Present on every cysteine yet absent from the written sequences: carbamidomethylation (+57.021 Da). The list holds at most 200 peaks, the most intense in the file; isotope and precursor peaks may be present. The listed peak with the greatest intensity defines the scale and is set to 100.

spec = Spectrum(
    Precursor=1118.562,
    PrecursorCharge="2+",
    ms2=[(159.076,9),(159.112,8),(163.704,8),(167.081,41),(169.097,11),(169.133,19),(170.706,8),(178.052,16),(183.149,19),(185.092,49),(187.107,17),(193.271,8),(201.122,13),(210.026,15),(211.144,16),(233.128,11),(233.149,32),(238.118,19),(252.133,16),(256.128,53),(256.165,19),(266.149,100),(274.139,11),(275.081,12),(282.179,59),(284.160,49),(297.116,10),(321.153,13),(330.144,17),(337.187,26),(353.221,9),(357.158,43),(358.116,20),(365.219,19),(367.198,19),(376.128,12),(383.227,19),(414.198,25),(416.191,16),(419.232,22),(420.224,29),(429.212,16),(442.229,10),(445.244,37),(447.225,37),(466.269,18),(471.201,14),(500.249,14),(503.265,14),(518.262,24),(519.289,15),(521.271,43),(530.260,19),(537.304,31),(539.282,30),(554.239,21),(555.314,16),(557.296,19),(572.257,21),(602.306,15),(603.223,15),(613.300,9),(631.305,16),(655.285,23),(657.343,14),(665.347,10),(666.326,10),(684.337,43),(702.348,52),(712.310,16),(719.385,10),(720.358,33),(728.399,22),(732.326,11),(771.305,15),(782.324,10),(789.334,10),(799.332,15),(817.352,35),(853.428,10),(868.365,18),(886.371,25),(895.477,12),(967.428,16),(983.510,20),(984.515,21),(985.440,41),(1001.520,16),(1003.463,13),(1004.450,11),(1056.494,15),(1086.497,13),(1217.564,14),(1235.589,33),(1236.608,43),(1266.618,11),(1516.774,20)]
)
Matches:
  TTAPSVYPLAPVCGGTTGSSVTL	0.60
  anything else	0.40
Measured neutral mass: 2235.109 Da
Ion assignments: 233.149: y2 +TL; 1235.589: y13; 1516.774: y16 +PLA; 274.139: b3 +TTA; 557.296: b6 +PSV; 720.358: b7 +Y; 1001.520: b10 +PLA; 1217.564: y13-18; 185.092: b2-18; 256.128: b3-18; 539.282: b6-18; 702.348: b7-18; 983.510: b10-18; 984.515: b10-18 isotope

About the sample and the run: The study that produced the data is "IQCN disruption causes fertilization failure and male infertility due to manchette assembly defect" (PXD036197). Taxon: Mus musculus. Sample details: strain: C57BL/6J; material: testis; time: 8 weeks of age; extract: calmodulin immunoprecipitation eluate. Digestion was done with trypsin. The data come from Q Exactive HF. Where isotope peaks gave a fragment's charge, it was converted to its singly charged m/z.